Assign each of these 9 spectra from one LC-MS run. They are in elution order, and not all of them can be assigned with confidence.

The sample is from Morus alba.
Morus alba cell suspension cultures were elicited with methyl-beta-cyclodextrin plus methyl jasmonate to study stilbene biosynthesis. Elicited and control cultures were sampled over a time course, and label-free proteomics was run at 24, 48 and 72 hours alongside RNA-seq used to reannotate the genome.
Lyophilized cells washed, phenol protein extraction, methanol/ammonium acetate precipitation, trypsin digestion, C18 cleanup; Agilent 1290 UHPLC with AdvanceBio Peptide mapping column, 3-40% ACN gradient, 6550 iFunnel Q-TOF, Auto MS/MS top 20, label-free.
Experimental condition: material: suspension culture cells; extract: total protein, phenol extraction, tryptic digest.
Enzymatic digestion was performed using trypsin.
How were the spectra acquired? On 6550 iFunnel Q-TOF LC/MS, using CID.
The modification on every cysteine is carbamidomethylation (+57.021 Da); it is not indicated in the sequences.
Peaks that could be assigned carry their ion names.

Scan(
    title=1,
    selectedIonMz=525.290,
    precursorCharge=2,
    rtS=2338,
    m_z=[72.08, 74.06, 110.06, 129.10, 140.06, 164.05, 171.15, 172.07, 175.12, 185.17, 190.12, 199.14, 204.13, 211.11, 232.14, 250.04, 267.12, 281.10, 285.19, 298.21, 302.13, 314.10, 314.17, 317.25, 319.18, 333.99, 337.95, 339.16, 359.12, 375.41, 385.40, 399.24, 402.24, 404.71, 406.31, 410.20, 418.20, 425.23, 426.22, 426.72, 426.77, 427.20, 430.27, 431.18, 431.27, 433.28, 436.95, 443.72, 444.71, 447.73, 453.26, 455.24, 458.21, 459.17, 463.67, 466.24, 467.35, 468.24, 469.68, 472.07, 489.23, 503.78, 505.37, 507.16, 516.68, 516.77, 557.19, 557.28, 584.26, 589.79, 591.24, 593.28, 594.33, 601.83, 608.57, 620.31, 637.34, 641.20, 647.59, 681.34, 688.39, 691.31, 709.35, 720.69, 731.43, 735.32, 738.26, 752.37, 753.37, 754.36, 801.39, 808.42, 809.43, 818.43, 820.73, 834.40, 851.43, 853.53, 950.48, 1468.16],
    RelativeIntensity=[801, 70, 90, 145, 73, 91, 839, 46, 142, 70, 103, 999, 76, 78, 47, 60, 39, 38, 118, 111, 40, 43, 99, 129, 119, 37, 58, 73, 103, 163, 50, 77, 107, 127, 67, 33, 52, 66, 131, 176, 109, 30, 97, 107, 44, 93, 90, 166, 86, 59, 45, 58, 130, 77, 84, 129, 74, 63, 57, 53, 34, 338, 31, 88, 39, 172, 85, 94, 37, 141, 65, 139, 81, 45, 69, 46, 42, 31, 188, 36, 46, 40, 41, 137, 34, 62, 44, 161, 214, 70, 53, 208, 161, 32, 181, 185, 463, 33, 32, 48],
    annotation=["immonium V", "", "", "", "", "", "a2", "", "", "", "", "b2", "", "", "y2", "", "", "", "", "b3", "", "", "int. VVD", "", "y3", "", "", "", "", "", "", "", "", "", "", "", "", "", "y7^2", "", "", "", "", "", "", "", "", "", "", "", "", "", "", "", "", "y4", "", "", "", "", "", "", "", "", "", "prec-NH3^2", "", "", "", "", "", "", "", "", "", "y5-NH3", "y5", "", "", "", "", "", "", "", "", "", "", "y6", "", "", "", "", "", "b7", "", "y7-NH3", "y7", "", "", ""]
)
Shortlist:
#1 VVVDK[Carbamyl]FSGR (probable)

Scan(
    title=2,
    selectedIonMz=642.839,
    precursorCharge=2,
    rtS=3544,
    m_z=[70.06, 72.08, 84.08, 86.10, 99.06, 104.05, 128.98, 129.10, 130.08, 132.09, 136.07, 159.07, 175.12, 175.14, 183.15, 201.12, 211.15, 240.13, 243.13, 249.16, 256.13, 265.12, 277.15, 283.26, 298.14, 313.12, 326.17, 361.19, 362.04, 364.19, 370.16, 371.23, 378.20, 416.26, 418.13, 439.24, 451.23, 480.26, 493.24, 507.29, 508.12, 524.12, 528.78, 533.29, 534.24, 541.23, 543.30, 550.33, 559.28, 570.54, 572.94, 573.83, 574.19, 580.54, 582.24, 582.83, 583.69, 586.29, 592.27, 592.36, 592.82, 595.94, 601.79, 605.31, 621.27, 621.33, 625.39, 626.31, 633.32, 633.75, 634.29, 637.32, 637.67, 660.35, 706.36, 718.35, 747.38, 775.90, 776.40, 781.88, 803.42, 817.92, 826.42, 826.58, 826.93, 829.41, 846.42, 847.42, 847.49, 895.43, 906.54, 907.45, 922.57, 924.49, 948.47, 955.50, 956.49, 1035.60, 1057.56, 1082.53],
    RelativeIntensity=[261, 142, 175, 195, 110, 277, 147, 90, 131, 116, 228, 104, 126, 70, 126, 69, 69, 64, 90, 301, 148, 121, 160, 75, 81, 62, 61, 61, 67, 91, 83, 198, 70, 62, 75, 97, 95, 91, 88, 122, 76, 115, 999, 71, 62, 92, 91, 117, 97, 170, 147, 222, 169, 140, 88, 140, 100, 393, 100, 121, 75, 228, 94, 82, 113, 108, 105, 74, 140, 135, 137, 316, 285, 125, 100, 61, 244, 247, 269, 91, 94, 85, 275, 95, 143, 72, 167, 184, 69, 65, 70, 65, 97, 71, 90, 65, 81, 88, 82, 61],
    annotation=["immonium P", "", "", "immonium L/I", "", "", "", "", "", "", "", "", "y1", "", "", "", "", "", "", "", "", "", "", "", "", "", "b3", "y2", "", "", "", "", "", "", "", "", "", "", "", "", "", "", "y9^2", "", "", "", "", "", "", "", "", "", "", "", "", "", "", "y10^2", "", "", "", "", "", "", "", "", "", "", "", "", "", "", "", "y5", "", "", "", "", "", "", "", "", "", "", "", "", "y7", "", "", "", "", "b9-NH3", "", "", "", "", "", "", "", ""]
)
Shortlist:
#1 IDPLGEGAK[Carbamyl]WR (likely)

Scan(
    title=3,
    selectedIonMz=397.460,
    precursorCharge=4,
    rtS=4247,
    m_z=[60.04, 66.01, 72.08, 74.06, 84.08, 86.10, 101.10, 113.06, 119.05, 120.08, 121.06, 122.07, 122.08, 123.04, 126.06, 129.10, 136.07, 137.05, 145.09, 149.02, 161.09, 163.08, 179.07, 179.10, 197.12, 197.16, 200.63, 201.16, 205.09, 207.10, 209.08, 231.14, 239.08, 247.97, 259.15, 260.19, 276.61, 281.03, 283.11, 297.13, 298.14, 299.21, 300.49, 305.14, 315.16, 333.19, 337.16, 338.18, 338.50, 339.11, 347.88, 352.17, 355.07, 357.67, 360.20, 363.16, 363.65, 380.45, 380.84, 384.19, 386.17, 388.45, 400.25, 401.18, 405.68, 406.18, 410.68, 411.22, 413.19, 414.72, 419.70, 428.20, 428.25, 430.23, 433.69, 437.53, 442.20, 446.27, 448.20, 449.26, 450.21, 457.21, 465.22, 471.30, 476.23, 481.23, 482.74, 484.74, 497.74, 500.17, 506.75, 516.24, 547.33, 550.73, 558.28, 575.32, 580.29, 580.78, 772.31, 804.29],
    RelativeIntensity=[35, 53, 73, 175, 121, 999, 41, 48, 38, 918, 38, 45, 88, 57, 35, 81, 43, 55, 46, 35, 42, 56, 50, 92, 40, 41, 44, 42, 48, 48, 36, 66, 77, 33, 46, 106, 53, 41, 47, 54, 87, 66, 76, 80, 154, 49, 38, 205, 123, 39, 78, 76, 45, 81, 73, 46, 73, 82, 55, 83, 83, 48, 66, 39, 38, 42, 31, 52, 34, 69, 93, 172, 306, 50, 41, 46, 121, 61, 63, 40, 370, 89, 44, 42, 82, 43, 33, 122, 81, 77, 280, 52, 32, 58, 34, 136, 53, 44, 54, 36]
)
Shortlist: no reliable match

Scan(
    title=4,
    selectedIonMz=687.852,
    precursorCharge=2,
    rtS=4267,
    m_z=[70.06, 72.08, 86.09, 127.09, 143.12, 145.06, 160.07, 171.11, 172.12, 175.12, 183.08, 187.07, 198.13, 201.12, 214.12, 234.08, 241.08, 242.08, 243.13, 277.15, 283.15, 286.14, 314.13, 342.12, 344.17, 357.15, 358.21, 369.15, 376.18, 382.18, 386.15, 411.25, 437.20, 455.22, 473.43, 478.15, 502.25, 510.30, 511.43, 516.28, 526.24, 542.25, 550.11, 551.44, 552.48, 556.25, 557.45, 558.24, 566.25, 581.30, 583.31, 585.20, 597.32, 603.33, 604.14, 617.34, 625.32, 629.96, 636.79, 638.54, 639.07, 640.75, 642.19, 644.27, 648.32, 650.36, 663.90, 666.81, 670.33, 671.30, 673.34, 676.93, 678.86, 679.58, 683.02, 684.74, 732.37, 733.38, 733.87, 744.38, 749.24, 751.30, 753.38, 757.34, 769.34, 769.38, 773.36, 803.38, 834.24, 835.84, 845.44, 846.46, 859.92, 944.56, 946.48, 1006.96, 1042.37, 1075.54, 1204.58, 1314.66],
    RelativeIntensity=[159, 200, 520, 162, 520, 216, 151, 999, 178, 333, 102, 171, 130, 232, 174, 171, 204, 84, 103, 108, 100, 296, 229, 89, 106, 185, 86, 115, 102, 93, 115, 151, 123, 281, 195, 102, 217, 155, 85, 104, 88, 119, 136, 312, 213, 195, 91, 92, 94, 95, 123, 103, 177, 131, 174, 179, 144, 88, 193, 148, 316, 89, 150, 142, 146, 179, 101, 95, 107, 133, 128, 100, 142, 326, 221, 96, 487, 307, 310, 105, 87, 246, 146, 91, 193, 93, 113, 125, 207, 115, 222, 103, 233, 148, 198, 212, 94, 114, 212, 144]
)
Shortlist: unknown

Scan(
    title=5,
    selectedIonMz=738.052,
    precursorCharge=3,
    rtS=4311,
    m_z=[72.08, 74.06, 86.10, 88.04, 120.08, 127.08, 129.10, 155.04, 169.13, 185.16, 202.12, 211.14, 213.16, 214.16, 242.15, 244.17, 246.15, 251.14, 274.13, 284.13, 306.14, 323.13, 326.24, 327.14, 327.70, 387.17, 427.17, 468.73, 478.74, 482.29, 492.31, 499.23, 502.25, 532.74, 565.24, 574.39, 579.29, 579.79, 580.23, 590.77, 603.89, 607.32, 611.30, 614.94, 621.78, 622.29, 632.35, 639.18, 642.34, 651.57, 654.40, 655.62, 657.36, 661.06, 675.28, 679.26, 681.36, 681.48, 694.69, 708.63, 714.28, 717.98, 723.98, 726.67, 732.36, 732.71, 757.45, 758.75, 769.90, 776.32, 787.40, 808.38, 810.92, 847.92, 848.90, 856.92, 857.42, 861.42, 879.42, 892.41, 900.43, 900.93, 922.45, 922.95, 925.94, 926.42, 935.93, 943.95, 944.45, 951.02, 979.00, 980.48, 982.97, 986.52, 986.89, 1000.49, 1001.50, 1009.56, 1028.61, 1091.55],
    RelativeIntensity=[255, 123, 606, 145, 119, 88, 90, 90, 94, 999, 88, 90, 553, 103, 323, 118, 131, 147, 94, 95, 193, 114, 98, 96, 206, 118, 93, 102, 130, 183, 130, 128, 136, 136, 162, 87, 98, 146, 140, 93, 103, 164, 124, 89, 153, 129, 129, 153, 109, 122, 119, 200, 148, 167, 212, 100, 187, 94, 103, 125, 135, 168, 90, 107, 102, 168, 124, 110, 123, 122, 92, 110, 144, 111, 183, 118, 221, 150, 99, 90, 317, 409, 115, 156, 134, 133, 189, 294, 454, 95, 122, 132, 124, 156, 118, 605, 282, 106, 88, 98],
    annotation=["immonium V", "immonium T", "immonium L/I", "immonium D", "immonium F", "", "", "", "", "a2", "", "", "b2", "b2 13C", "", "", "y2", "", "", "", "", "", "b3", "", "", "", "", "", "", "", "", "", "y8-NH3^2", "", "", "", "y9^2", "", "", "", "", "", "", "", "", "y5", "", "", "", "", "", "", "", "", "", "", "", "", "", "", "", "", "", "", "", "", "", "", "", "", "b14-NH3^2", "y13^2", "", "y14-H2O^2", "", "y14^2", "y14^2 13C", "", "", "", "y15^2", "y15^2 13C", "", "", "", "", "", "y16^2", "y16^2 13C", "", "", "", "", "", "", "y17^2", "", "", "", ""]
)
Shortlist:
#1 VLISSPTWGNHK[Carbamyl]NIFNDAR (unlikely)

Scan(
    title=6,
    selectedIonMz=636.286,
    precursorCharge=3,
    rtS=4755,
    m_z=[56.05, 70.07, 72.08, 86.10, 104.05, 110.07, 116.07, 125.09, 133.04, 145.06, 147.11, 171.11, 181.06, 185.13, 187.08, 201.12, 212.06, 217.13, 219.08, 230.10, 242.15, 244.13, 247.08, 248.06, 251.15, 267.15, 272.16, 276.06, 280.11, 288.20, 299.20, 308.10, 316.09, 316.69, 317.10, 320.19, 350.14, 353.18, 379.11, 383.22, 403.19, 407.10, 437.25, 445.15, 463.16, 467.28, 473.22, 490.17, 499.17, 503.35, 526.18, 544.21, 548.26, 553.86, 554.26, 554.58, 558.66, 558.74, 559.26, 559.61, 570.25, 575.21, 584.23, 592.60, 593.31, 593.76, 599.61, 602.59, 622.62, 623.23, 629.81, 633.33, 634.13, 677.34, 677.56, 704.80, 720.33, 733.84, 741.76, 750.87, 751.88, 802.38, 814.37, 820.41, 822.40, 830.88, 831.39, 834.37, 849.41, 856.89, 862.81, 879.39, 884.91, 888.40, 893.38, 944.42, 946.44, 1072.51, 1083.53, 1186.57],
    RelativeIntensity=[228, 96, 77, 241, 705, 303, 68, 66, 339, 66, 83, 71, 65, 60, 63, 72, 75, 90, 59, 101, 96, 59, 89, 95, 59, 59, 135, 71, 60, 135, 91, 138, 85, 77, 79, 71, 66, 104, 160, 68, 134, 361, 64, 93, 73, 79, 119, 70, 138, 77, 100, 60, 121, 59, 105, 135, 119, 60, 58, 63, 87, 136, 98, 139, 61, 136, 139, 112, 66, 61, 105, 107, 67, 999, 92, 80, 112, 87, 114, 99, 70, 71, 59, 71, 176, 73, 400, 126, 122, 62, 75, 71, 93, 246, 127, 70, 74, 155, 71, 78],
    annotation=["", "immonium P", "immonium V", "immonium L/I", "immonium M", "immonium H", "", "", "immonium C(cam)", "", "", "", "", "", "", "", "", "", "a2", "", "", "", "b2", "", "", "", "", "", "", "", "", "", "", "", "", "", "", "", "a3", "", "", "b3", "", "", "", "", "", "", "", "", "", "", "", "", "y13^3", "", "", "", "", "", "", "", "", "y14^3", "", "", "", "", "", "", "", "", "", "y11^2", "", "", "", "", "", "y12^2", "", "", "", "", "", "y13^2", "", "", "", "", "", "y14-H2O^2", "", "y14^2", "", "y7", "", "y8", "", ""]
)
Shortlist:
#1 MDCFPALQM[Oxidation]HAD[Methyl]WVR (unlikely)
#2 MDCFPALQM[Oxidation]HADWVR[Methyl] (unlikely)
Too few site-determining ions to place the modification firmly.

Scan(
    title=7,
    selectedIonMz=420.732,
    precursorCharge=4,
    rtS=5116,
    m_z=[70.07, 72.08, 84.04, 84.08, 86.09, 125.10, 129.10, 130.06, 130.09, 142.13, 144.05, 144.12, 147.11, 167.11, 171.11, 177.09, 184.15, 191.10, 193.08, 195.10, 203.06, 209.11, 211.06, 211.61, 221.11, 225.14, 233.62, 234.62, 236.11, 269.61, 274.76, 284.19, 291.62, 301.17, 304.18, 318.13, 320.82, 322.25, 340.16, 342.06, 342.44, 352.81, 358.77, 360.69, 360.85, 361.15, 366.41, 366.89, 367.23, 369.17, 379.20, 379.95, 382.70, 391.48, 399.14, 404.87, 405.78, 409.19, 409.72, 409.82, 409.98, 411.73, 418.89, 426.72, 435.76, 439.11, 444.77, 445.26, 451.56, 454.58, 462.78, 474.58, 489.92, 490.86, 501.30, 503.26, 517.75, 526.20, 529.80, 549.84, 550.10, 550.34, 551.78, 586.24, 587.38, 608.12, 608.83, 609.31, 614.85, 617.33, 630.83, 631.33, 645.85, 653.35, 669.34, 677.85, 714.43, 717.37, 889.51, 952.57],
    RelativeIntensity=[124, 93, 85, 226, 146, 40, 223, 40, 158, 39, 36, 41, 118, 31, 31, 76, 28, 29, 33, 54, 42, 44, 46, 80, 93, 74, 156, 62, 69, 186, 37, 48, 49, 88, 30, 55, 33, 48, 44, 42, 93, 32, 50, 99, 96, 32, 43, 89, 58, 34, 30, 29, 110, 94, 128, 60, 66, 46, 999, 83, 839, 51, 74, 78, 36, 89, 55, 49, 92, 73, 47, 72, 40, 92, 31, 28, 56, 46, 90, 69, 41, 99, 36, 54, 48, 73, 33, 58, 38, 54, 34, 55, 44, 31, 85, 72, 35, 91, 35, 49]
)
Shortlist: not identified

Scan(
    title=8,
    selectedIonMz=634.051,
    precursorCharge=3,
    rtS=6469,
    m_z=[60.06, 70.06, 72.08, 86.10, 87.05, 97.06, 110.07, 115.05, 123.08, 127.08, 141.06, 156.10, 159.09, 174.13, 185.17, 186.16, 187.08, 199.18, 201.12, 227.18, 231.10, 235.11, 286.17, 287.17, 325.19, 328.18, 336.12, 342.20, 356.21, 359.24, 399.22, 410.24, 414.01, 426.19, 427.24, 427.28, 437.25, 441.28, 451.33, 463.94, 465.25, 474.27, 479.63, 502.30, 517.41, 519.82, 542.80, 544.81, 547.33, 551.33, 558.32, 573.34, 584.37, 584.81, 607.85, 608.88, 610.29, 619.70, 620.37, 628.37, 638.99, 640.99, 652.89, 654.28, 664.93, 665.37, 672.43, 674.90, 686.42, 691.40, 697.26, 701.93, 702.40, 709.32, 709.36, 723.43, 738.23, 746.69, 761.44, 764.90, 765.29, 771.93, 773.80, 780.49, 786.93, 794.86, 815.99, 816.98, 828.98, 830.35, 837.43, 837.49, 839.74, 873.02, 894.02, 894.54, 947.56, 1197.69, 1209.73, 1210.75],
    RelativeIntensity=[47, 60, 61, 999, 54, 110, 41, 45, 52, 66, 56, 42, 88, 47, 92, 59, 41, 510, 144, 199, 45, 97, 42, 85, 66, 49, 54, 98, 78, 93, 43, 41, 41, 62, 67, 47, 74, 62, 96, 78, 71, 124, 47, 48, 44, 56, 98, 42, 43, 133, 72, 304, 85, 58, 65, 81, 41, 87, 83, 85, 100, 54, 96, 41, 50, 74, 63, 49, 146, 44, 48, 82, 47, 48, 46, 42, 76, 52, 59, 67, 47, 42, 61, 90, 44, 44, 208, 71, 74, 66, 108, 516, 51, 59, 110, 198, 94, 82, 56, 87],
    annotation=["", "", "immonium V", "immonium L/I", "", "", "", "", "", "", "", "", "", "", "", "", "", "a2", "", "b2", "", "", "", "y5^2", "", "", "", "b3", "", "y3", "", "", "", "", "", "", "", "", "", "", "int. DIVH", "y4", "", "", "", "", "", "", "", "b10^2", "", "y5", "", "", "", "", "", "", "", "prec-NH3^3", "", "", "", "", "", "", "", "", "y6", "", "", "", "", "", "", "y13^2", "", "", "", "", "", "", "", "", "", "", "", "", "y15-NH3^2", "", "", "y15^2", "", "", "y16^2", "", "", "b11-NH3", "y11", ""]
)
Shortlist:
#1 LLDIVHPAAK[Carbamyl]ILVDIAR (probable)

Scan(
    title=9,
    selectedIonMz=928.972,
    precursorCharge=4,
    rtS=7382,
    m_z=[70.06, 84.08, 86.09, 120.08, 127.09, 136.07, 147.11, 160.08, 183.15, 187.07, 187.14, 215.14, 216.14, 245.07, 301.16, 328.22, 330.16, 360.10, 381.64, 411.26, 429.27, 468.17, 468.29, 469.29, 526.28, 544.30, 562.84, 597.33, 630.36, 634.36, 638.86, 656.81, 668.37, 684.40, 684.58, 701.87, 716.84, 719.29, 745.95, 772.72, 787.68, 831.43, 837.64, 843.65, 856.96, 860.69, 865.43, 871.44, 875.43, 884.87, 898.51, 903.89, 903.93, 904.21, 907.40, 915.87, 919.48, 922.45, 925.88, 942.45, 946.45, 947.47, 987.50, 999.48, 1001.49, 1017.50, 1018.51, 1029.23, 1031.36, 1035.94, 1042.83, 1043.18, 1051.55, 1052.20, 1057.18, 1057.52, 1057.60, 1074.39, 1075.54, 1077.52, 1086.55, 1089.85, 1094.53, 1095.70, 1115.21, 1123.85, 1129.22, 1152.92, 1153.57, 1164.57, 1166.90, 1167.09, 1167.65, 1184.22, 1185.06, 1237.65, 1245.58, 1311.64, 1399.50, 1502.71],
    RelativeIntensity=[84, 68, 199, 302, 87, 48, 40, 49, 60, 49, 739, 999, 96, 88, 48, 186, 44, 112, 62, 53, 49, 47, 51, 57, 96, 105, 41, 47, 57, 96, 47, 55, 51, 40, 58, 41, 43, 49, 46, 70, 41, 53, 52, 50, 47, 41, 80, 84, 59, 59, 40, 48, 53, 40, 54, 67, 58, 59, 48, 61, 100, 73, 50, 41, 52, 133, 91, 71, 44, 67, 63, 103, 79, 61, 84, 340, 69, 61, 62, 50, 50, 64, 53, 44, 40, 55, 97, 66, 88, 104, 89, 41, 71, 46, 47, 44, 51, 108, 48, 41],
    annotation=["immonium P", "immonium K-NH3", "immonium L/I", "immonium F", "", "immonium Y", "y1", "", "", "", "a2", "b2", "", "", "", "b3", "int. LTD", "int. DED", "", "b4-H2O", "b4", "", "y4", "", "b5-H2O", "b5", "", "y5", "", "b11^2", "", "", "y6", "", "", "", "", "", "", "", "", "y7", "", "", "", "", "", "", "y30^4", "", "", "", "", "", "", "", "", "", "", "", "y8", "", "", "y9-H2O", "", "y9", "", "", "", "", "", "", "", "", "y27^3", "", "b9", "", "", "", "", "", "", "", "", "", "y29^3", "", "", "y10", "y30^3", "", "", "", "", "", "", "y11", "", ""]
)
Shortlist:
#1 TLLTDPIFRPLVEK[Carbamyl]YAADEDAFFADYAEAHLK (unlikely)